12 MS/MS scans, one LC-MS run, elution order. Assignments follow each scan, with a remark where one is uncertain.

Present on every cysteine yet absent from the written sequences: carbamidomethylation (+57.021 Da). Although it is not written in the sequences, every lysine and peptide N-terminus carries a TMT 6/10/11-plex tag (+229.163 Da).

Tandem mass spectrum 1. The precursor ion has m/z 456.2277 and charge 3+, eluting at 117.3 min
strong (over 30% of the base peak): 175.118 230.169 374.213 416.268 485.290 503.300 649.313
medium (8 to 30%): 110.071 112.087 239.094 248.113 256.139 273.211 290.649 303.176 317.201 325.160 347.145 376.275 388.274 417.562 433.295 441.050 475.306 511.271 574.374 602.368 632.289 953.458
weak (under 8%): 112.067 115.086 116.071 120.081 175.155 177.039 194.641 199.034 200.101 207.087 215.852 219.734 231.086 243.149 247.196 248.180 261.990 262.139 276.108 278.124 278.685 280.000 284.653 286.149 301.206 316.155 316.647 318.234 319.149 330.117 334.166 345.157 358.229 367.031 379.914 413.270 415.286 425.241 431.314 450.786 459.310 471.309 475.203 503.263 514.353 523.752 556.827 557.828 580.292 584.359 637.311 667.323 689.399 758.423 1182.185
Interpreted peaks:
- 503.300: b3
- 416.268: b2
- 230.169: cleaved tag
- 374.213: y3
- 485.290: b3-H2O
- 175.118: y1
- 110.071: immonium H
- 317.201: b1
- 256.139: y4^2+
- 602.368: b4
- 112.087: immonium R-NH3
- 303.176: y2
- 475.306: a3
- 290.649: y5-H3PO4^2+
- 388.274: a2
- 511.271: y4
- 574.374: a4
- 580.292: y5-H3PO4
- 667.323: y6-H3PO4
- 758.423: b6-H3PO4
- 689.399: b5
- 200.101: int AQ
- 584.359: b4-H2O
- 286.149: y2-NH3
- 334.166: y6-H3PO4^2+
Interpretation: SVSVSS(ph)HAQR (almost certain)
PTMs: phosphorylation on S6 | Formula: C50[13C]4H93N17[15N]O21P | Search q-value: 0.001 | Organism: Chlamydomonas reinhardtii

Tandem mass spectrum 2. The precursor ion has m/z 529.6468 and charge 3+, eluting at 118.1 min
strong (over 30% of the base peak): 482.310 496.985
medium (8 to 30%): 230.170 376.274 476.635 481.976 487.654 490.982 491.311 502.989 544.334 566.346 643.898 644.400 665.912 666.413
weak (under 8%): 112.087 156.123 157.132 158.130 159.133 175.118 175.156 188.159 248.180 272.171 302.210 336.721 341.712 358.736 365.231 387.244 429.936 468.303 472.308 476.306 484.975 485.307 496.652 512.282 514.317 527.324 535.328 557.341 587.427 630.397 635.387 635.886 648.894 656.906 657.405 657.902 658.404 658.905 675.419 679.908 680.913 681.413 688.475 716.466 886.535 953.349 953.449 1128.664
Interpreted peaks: none
Interpretation: unidentified

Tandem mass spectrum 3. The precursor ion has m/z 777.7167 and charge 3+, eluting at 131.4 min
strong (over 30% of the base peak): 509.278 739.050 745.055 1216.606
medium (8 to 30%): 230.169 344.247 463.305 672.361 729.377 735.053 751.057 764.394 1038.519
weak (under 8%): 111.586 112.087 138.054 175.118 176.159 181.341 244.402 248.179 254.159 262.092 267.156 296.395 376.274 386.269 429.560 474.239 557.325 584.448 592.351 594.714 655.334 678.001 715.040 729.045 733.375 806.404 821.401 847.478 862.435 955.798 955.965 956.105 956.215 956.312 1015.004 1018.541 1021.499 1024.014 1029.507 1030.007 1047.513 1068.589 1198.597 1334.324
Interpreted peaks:
- 509.278: y7^2+
- 745.055: p-H3PO4^3+
- 1216.606: b11-H3PO4
- 230.169: cleaved tag
- 672.361: b5
- 764.394: y5
- 463.305: y2
- 376.274: y1
- 254.159: int PR
- 112.087: immonium R-NH3
- 474.239: b8^2+
- 386.269: b1
- 1029.507: b9-NH3
- 592.351: y3
- 655.334: b5-NH3
- 821.401: b15-H3PO4^2+
Interpretation: RGGGDSTSVST(ph)PRGDESK (highly likely); alternatively RGGGDSTSVS(ph)TPRGDESK (less likely)
Same sequence; the site is what is uncertain.
PTMs: phosphorylation on T11 | Formula: C85[13C]8H158N27[15N]2O38P | Organism: Chlamydomonas reinhardtii

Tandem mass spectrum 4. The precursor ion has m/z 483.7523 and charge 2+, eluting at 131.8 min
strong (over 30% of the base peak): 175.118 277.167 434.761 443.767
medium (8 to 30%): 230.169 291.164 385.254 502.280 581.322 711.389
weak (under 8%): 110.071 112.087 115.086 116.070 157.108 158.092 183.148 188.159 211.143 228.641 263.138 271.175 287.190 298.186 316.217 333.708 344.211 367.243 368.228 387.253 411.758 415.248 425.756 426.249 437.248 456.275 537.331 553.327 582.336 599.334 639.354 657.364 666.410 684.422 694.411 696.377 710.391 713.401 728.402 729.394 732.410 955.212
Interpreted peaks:
- 434.761: p-H3PO4^2+
- 175.118: y1
- 385.254: y3
- 230.169: cleaved tag
- 581.322: b5-H3PO4
- 387.253: a3
- 415.248: b3
- 158.092: y1-NH3
- 694.411: b6-H3PO4
- 112.087: immonium R-NH3
- 344.211: b2
- 368.228: y3-NH3
- 287.190: b1
- 157.108: y1-H2O
- 183.148: int PL-CO
- 211.143: int PL
- 367.243: y3-H2O
- 271.175: y2-NH3
- 316.217: a2
- 582.336: y6-H3PO4
Interpretation: GGAS(ph)PLR (more likely than not)

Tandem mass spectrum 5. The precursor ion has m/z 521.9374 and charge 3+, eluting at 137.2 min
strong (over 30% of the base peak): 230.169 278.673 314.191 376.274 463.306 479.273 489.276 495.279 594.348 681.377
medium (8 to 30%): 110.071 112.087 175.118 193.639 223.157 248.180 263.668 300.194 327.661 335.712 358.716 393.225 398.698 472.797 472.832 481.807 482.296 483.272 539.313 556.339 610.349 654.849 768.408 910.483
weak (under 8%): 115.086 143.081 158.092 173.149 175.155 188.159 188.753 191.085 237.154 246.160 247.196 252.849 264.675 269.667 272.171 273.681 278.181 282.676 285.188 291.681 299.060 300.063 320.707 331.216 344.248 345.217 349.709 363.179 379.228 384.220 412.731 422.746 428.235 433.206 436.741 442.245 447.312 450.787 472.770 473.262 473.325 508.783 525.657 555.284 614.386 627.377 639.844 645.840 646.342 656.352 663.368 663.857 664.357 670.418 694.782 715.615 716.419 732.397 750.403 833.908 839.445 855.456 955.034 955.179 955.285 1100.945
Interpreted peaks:
- 463.306: y2
- 278.673: b3-H3PO4^2+
- 230.169: cleaved tag
- 314.191: b4-H3PO4^2+
- 489.276: p-H3PO4^3+
- 376.274: y1
- 681.377: y4
- 594.348: y3
- 768.408: y5
- 112.087: immonium R-NH3
- 193.639: b1^2+
- 398.698: b5^2+
- 556.339: b3-H3PO4
- 393.225: b6-H3PO4^2+
- 910.483: y7
- 327.661: b3^2+
- 436.741: b7-H3PO4^2+
- 627.377: b4-H3PO4
- 363.179: b4^2+
- 750.403: y5-H2O
- 115.086: int AA-CO
- 349.709: b5-H3PO4^2+
- 664.357: y4-NH3
- 143.081: int AA
- 433.206: b6-H2O^2+
- 839.445: y6
- 237.154: b2^2+
- 663.368: y4-H2O
Interpretation: RST(ph)AASSMSK (highly likely); alternatively RS(ph)TAASSMSK (less likely)
Same sequence; the site is what is uncertain.
PTMs: phosphorylation on T3 | Formula: C55[13C]8H113N16[15N]2O23PS | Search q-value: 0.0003 | Organism: Chlamydomonas reinhardtii

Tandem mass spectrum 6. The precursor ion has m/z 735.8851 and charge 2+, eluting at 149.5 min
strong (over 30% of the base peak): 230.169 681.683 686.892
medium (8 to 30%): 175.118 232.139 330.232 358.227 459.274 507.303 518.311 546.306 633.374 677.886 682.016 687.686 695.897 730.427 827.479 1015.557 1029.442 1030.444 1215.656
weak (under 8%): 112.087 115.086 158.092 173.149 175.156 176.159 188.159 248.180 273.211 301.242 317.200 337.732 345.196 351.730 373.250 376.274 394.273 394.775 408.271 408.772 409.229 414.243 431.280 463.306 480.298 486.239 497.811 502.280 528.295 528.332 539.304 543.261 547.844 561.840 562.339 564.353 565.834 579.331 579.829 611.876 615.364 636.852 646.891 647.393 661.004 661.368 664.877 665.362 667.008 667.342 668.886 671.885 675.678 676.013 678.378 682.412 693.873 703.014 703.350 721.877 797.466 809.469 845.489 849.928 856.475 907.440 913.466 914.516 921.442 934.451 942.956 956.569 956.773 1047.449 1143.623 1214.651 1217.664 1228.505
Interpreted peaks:
- 686.892: p-H3PO4^2+
- 230.169: cleaved tag
- 827.479: y6-H3PO4
- 546.306: b3
- 358.227: b1
- 633.374: y4-H3PO4
- 459.274: b2
- 730.427: y5-H3PO4
- 330.232: a1
- 518.311: a3
- 1015.557: y8-H3PO4
- 528.295: b3-H2O
- 914.516: y7-H3PO4
- 376.274: y1
- 414.243: y6-H3PO4^2+
- 564.353: y3
- 431.280: a2
- 463.306: y2
- 907.440: y6-H2O
Interpretation: QTSPPS(ph)TSK (highly likely)
PTMs: phosphorylation on S6 | Formula: C54[13C]8H106N13[15N]2O23P | Organism: Chlamydomonas reinhardtii

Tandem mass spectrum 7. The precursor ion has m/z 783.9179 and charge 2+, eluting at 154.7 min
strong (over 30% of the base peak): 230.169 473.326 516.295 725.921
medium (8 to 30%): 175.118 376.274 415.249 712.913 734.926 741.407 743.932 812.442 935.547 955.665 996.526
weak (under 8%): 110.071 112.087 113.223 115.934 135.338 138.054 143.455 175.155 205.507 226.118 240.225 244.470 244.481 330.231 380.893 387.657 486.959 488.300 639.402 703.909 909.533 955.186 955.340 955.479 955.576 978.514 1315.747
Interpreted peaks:
- 473.326: y2
- 230.169: cleaved tag
- 516.295: b4
- 996.526: b9-H3PO4
- 741.407: b6
- 734.926: p-H3PO4^2+
- 812.442: b7
- 376.274: y1
- 415.249: b3
- 330.231: a2
- 488.300: a4
- 226.118: int PQ
Interpretation: GAGTPQATT(ph)PK (highly likely); alternatively GAGTPQAT(ph)TPK (less likely)
Same sequence; the site is what is uncertain.
PTMs: phosphorylation on T9 | Formula: C59[13C]8H114N15[15N]2O23P | Organism: Chlamydomonas reinhardtii

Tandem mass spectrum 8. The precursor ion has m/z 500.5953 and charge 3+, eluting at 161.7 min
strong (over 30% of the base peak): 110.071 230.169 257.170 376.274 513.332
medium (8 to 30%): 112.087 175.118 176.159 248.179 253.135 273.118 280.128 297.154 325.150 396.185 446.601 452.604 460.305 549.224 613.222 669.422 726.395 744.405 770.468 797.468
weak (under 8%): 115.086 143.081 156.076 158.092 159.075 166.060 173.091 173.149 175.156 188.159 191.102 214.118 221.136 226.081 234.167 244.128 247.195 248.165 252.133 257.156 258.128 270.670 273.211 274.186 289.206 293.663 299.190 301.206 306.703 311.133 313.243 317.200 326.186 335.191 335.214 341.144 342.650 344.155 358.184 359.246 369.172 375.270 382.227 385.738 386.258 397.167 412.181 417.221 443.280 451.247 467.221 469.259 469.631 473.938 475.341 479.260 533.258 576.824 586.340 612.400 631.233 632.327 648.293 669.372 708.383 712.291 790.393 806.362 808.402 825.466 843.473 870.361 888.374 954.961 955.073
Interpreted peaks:
- 376.274: y1
- 257.170: y2^2+
- 513.332: y2
- 230.169: cleaved tag
- 110.071: immonium H
- 669.422: y4
- 770.468: y5
- 613.222: b3-H2O
- 385.738: y5^2+
- 306.703: y3^2+
- 335.214: y4^2+
- 397.167: b1
- 790.393: b6-H3PO4
- 631.233: b3
- 612.400: y3
- 533.258: b3-H3PO4
- 870.361: b6-H2O
- 712.291: b4-H2O
- 369.172: a1
- 159.075: int TG
- 359.246: y1-NH3
- 479.260: p-CH4SO^3+
- 632.327: b4-H3PO4
- 888.374: b6
Interpretation: S(ph)M(ox)SVTGVHK (highly likely)
PTMs: phosphorylation on S1 and oxidation on M2 | Formula: C55[13C]8H109N14[15N]2O21PS | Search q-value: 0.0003 | Organism: Chlamydomonas reinhardtii

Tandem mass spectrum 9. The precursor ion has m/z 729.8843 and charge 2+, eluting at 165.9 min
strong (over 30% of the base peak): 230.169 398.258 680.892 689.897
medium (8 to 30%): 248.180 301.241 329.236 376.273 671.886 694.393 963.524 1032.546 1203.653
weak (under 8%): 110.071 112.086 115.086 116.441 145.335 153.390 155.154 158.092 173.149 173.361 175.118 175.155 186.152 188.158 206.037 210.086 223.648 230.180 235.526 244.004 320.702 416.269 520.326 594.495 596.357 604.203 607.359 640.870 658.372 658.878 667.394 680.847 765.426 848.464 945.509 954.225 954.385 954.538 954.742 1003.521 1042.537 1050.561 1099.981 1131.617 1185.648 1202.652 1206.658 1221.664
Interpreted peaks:
- 680.892: p-H3PO4^2+
- 230.169: cleaved tag
- 398.258: b2-H3PO4
- 963.524: y8
- 329.236: b1
- 301.241: a1
- 694.393: y5
- 1032.546: y9-H3PO4
- 376.273: y1
- 765.426: y6
- 607.359: y4
- 520.326: y3
- 945.509: y8-H2O
- 596.357: b4-H3PO4
- 667.394: b5-H3PO4
- 848.464: y7-H2O
Interpretation: VS(ph)PTASSGSK (highly likely)
PTMs: phosphorylation on S2 | Formula: C53[13C]8H106N13[15N]2O23P | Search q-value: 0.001 | Organism: Chlamydomonas reinhardtii

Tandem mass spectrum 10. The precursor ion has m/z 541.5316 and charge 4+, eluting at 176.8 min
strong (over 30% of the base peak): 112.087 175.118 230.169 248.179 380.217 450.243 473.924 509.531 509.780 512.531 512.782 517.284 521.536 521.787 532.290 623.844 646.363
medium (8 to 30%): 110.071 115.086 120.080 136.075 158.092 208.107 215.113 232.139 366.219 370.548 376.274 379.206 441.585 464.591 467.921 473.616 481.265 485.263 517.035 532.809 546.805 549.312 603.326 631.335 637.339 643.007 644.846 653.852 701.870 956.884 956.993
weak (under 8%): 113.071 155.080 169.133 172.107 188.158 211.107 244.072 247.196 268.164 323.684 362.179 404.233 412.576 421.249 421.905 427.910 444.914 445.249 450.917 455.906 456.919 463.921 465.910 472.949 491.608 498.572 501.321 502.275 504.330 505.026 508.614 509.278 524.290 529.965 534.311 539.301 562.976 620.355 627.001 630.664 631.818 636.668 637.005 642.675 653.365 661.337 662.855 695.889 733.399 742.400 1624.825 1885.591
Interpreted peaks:
- 646.363: y6
- 230.169: cleaved tag
- 380.217: b6^2+
- 175.118: y1
- 517.284: p-H3PO4^4+ 13C
- 450.243: y4
- 623.844: b11-NH3^2+
- 112.087: immonium R-NH3
- 532.290: b4
- 232.139: y2
- 546.805: b9-NH3^2+
- 120.080: immonium F
- 158.092: y1-NH3
- 517.035: p-H3PO4^4+
- 653.852: y13-H3PO4^2+
- 379.206: y3
- 549.312: y5
- 603.326: b5
- 215.113: y2-NH3
- 370.548: b9^3+
- 268.164: int PVA
- 421.905: b11^3+
- 404.233: b2
- 733.399: y7
- 742.400: b6-NH3
- 362.179: y3-NH3
- 323.684: y6^2+
Interpretation: SSAGARPPRPGS(ph)SPVAFGR (about even); alternatively SSAGARPPRPGSS(ph)PVAFGR (about even)
Same sequence; the site is what is uncertain.
Organism: Chlamydomonas reinhardtii

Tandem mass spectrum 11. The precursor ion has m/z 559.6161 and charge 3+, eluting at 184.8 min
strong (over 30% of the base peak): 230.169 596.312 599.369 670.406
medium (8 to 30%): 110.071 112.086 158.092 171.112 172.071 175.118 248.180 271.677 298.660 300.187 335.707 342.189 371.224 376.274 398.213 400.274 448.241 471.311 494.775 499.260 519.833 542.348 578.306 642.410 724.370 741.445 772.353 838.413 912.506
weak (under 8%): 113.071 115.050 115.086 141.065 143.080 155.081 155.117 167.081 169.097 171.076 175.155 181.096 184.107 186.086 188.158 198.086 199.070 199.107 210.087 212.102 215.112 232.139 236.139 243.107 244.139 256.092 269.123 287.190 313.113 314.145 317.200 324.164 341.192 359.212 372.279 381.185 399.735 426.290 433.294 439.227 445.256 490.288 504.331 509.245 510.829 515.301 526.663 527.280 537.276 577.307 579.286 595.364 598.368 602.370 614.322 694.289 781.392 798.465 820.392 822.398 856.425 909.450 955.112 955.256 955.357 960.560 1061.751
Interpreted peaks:
- 599.369: b5
- 670.406: b6
- 596.312: y6-H3PO4
- 230.169: cleaved tag
- 471.311: b3
- 838.413: y10-H3PO4
- 175.118: y1
- 298.660: y6-H3PO4^2+
- 398.213: y4-H3PO4
- 499.260: y5-H3PO4
- 542.348: b4
- 642.410: a6
- 741.445: b7
- 172.071: int GGG
- 400.274: b2
- 171.112: int PT-CO
- 112.086: immonium R-NH3
- 912.506: b10
- 724.370: y8-H3PO4
- 158.092: y1-NH3
- 115.086: int AA-CO
- 341.192: y3-H3PO4
- 115.050: int GG
- 287.190: b1
- 243.107: int AGGG
- 781.392: y9-H3PO4
- 169.097: int AP
- 372.279: a2
- 694.289: y6
- 909.450: y11-H3PO4
- 798.465: b8
- 199.107: int PT
- 143.080: int AA
- 155.081: int GP
- 186.086: int AGG
- 244.139: y2-H3PO4
- 181.096: int PT-H2O
Interpretation: GLAAGAAGGGAPTGPS(ph)R (almost certain)
PTMs: phosphorylation on S16 | Formula: C64[13C]4H115N21[15N]O25P | Organism: Chlamydomonas reinhardtii

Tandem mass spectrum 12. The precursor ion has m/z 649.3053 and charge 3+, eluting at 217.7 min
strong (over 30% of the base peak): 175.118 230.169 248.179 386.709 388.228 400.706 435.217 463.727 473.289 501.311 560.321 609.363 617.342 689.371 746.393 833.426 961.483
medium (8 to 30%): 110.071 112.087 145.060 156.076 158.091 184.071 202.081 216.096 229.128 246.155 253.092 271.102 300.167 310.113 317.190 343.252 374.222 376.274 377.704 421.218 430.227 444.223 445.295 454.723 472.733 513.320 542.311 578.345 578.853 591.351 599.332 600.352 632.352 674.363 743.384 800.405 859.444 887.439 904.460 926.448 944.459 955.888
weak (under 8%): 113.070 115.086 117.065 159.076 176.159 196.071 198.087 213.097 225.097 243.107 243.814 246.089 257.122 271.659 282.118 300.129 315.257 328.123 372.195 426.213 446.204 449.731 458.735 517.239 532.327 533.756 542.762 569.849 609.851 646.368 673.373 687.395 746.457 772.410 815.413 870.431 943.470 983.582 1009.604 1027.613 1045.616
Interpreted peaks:
- 833.426: y9
- 746.393: y8
- 473.289: b3
- 560.321: b4
- 175.118: y1
- 230.169: cleaved tag
- 501.311: y5
- 689.371: y7
- 617.342: b5
- 388.228: y4
- 961.483: y11
- 112.087: immonium R-NH3
- 445.295: a3
- 317.190: y3
- 674.363: b6
- 800.405: b8-H3PO4
- 904.460: y10
- 944.459: b10-H3PO4
- 444.223: y10-NH3^2+
- 632.352: y6
- 887.439: b9-H3PO4
- 472.733: y11-NH3^2+
- 599.332: b5-H2O
- 374.222: b2
- 145.060: int SG
- 184.071: int SGG-H2O
- 202.081: int SGG
- 158.091: y1-NH3
- 229.128: y2-NH3
- 743.384: b7-H3PO4
- 246.155: y2
- 300.167: y3-NH3
- 542.311: b4-H2O
- 216.096: int SGA
- 815.413: y9-H2O
- 532.327: a4
- 117.065: int SG-CO
- 943.470: y11-H2O
- 159.076: int AS
- 246.089: int GGM
- 646.368: a6
- 198.087: int SGA-H2O
Interpretation: SGVSGGS(ph)GSGASGGMLAAAR (almost certain)
PTMs: phosphorylation on S7 | Formula: C71[13C]4H130N24[15N]O31PS | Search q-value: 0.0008 | Organism: Chlamydomonas reinhardtii

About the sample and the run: Species of origin: Chlamydomonas reinhardtii. Cleaved with trypsin. Ion dissociation was performed by HCD.